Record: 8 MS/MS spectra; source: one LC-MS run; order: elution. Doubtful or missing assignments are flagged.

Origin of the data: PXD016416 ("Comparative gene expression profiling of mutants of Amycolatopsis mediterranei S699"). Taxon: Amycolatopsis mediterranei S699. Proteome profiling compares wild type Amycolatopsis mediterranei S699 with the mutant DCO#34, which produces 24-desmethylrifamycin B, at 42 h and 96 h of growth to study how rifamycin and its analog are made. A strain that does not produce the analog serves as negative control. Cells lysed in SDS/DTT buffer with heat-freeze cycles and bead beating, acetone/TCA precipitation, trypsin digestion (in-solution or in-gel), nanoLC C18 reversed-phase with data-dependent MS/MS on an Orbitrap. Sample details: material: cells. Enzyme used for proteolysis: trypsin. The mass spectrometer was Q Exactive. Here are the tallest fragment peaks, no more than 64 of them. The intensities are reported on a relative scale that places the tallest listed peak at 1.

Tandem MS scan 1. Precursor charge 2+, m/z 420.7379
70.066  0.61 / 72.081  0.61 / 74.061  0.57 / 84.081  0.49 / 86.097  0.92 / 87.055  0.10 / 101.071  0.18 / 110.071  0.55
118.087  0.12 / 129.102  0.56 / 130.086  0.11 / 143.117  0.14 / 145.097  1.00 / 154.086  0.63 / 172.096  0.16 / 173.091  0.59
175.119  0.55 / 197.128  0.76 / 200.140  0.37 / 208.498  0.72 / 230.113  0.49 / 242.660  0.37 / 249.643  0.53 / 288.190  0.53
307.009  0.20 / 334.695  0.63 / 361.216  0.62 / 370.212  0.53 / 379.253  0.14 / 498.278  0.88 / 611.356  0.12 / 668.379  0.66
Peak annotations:
ion	m/z
immonium V	72.081
a1	74.061
immonium L/I	86.097
immonium H	110.071
a2	145.097
b2	173.091
y1	175.119
b3	230.113
y4++	249.643
y6++	334.695
y3	361.216
y7++	370.212
y4	498.278
y5	611.356
y6	668.379
Match: TAGLHSVR
Confidence: 99%
Modifications: none
Formula: C35H61N13O11
Calculated monoisotopic mass: 839.4613 Da
Source protein: Alpha/beta hydrolase (RAM_35650, A0A9R0P3H1)
Neutral mass: 839.461 Da
Residues the ladder does not order: S6-V7

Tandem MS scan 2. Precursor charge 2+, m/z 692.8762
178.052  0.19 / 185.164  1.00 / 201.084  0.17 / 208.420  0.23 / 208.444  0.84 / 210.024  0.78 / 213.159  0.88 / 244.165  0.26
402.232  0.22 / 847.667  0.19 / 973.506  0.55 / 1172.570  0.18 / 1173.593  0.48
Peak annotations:
ion	m/z
a2	185.164
b2	213.159
y2	244.165
y4	402.232
y12	1172.570
Match: VLAETNNAAVSAPK
Confidence: 60%
Neutral mass: 1383.738 Da

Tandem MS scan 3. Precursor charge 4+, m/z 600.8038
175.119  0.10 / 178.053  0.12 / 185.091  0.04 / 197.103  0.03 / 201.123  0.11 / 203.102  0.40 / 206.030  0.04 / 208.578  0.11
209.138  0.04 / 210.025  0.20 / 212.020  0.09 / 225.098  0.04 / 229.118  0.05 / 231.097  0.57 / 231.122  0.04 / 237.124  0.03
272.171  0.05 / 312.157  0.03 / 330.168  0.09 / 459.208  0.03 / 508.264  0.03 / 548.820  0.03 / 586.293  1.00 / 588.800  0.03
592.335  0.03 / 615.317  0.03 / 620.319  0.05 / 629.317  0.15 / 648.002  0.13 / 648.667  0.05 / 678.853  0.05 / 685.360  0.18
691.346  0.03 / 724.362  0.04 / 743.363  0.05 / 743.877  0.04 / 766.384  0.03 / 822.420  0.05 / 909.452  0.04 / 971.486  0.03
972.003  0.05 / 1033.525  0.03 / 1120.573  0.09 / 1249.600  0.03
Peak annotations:
ion	m/z
y1	175.119
SH-CO internal	197.103
IS internal	201.123
a2	203.102
SH internal	225.098
EV internal	229.118
b2	231.097
b3-H2O	312.157
b3	330.168
b4	459.208
y6	586.293
y13-H2O++	615.317
y20+++	648.002
y7	685.360
y8	822.420
y9	909.452
Match: TEVEPAGRPDTAPGISHVPGGAER
Confidence: 90%
Modifications: none
Formula: C101H162N32O36
Calculated monoisotopic mass: 2399.1829 Da
Source protein: DUF885 domain-containing protein (RAM_15115, A0A9R0NVR3)
Neutral mass: 2399.186 Da
Residues the ladder does not order: T1-E2, P5-I15, P19-E23

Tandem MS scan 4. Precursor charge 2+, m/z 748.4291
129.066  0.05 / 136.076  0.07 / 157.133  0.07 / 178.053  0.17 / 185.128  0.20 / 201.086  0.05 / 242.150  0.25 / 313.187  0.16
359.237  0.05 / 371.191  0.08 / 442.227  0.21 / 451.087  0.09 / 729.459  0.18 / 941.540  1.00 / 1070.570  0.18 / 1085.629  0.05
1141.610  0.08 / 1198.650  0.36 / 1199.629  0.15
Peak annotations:
ion	m/z
GA internal	129.066
a2	157.133
b2	185.128
AE internal	201.086
AIG internal	242.150
AIGA internal	313.187
y3	359.237
IGAE internal	371.191
y7	729.459
y9	941.540
y10	1070.570
y11	1141.610
y12	1198.650
Match: LAIGAEPDGTLVALR
Confidence: 99%
Modifications: none
Formula: C66H114N18O21
Calculated monoisotopic mass: 1494.8406 Da
Source protein: Carbon-monoxide dehydrogenase large subunit (RAM_15460, A0A9R0U8I4)
Neutral mass: 1494.844 Da
Residues the ladder does not order: L1-A2, P7-D8, G9-V12, A13-R15

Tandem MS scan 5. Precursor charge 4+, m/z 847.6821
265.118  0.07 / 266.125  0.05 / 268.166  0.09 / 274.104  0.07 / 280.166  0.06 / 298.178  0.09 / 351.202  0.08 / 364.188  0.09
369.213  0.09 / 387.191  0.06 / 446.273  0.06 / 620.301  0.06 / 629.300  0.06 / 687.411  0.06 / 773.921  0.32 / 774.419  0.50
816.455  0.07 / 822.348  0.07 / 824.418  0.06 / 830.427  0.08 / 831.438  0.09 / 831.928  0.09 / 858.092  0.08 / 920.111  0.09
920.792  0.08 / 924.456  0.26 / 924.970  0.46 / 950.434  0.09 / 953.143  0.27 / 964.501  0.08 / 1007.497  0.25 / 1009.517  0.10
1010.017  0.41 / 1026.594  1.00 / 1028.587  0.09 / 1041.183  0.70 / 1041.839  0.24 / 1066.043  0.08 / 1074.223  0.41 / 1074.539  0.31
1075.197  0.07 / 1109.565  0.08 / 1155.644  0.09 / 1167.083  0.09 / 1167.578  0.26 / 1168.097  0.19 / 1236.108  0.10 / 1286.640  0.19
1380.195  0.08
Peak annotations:
ion	m/z
b3	268.166
PVT-H2O internal	280.166
PVT internal	298.178
b4-H2O	351.202
VTY internal	364.188
b4	369.213
y4	446.273
b11-H2O++	620.301
b11++	629.300
y6	687.411
y14++	773.921
y14++ isotope	774.419
y7	816.455
y15++	831.438
b24+++	858.092
y17++	924.456
y19++	1009.517
y9	1026.594
y20++	1066.043
y21++	1109.565
y22++	1167.083
b24++	1286.640
Match: APVTYVWTHDSIGLGEDGPTHQPIEQLSALR
Confidence: 90%
Modifications: none
Formula: C151H231N41O48
Calculated monoisotopic mass: 3386.6895 Da
Source protein: Transketolase (RAM_14275, A0A9R0NVE1)
Neutral mass: 3386.699 Da
Residues the ladder does not order: A1-V3, Y5-H9, G13-L14, G15-E16, G18-Q22, P23-I24, Q26-L27, S28-R31

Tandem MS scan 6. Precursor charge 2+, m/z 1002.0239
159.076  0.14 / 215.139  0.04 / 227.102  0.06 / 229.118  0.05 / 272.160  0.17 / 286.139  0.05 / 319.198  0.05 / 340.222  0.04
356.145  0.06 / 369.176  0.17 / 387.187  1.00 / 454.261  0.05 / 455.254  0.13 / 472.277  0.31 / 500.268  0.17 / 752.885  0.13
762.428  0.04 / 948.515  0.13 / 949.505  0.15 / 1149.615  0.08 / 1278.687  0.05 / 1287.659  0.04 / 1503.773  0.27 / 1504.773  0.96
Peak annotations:
ion	m/z
b2	159.076
PE internal	227.102
LD internal	229.118
b3	272.160
GLD internal	286.139
y3	319.198
PEE internal	356.145
b4-H2O	369.176
b4	387.187
a5	472.277
b5	500.268
y8	762.428
y9	948.515
y14	1503.773
Match: TGLDIPEESIWTSALATAK
Confidence: 90%
Modifications: none
Formula: C89H143N21O31
Calculated monoisotopic mass: 2002.0259 Da
Source protein: NagD protein (RAM_43675, A0A9R0P6E5)
Neutral mass: 2002.033 Da
Residues the ladder does not order: T1-G2, P6-I10, T12-A16, T17-K19

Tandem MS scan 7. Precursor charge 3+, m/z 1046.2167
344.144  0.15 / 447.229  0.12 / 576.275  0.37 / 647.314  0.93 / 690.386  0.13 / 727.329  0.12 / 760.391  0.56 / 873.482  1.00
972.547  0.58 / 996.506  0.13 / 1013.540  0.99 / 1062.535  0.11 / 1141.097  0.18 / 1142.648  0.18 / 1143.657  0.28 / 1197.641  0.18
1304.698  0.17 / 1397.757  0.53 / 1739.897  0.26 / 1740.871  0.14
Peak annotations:
ion	m/z
b3	344.144
y4	447.229
y5	576.275
y6	647.314
y14-H2O++	690.386
y7	760.391
y8	873.482
y9	972.547
b8-NH3	996.506
b8	1013.540
y21++	1062.535
y11	1142.648
y14	1397.757
Match: DLDWTILRPGQLTDDPGTGLVLLAENTGR
Confidence: 90%
Modifications: none
Formula: C137H222N38O46
Calculated monoisotopic mass: 3135.6200 Da
Source protein: NADH-flavin reductase (RAM_00405, A0A9R0U593)
Neutral mass: 3135.628 Da
Residues the ladder does not order: D1-D3, W4-R8, P9-D15, P16-T18, G19-L20, N26-R29

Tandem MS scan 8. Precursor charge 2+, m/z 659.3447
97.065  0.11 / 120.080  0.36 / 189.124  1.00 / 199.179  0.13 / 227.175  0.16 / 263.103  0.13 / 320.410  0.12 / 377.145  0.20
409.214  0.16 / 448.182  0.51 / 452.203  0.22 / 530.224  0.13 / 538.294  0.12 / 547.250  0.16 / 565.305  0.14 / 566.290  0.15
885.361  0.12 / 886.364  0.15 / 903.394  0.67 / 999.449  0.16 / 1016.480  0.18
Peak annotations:
ion	m/z
immonium F	120.080
y2	189.124
LL-CO internal	199.179
LL internal	227.175
b2	263.103
b3	377.145
b4	448.182
b5-NH3	530.224
b5	547.250
b10-NH3	886.364
b10	903.394
b11-NH3	999.449
b11	1016.480
Match: FDNAVAGGNGLLLG
Confidence: 99%
Modifications: none
Formula: C58H92N16O19
Calculated monoisotopic mass: 1316.6725 Da
Source protein: Superoxide dismutase (RAM_43515, A0A9R0P6M6)
Neutral mass: 1316.675 Da
Residues the ladder does not order: F1-D2, A6-G10, L13-G14